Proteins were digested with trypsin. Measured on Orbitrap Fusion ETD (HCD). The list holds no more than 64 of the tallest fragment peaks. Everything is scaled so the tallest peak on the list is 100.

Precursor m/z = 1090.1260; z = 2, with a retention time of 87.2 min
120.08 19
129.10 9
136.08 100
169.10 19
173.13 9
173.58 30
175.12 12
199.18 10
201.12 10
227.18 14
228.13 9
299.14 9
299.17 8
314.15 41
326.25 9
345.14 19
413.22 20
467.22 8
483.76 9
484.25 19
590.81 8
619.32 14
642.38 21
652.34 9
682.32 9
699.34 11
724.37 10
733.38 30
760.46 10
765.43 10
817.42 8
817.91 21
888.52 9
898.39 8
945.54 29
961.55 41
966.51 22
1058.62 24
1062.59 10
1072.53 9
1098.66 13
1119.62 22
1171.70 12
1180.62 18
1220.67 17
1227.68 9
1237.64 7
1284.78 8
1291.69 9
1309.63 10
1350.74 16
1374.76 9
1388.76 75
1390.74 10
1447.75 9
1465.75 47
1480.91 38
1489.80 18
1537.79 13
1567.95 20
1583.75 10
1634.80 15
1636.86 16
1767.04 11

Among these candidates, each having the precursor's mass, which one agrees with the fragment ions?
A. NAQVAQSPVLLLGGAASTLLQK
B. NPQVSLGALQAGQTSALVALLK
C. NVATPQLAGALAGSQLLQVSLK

NAQVAQSPVLLLGGAASTLLQK, labeled A. Looking at matched b and y ions, we get 13 for A, 2 for B and 0 for C.

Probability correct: 99%
Peak labels:
- 314.15: b3+
- 1480.91: y15+
- 945.54: y10+
- 1058.62: y11+
- 413.22: b4+
- 1567.95: y16+
- 484.25: b5+
- 1171.70: y12+
- 1767.04: y18+
- 699.34: b7+
- 760.46: y7+
- 129.10: y1-H2O+
- 888.52: y9+
- 682.32: b7-NH3+
- 326.25: int VLL
- 228.13: int LGG
- 467.22: b5-NH3+
- 299.17: int AQV
- 1284.78: y13+